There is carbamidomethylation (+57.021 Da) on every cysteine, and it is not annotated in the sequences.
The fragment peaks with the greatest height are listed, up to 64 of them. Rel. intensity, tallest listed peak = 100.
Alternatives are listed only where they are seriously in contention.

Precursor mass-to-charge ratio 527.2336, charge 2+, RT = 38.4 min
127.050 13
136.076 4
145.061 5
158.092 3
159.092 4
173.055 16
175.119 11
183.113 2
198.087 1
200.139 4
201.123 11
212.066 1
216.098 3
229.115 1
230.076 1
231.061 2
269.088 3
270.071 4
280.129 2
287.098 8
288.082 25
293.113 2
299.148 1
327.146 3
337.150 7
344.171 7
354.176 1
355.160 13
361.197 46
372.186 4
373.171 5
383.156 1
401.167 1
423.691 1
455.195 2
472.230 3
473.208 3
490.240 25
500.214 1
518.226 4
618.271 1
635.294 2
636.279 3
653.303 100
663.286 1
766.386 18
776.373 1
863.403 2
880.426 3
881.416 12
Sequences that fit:
* GDN(deam)IYEWR - secure, 99%
Theoretical neutral mass: 1052.4563 Da
Intensity explained: 77%
Fragment annotation:
127.050 13 none
136.076 4 Y immonium
145.061 5 a2
158.092 3 y1-NH3
159.092 4 W immonium
173.055 16 b2
175.119 11 y1
183.113 2 none
198.087 1 none
200.139 4 none
201.123 11 none
212.066 1 none
216.098 3 none
229.115 1 none
230.076 1 none
231.061 2 DN(deam) internal
269.088 3 none
270.071 4 b3-H2O
280.129 2 none
287.098 8 none
288.082 25 b3
293.113 2 YE internal
299.148 1 none
327.146 3 none
337.150 7 none
344.171 7 y2-NH3
354.176 1 none
355.160 13 none
361.197 46 y2
372.186 4 none
373.171 5 a4
383.156 1 b4-H2O
401.167 1 b4
423.691 1 none
455.195 2 none
472.230 3 y3-H2O
473.208 3 y3-NH3
490.240 25 y3
500.214 1 none
518.226 4 precursor-H2O++
618.271 1 none
635.294 2 y4-H2O
636.279 3 y4-NH3
653.303 100 y4
663.286 1 none
766.386 18 y5
776.373 1 none
863.403 2 y6-H2O
880.426 3 none
881.416 12 y6

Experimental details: The sample derives from Homo sapiens. The enzyme used for digestion was trypsin. The method of fragmentation was HCD.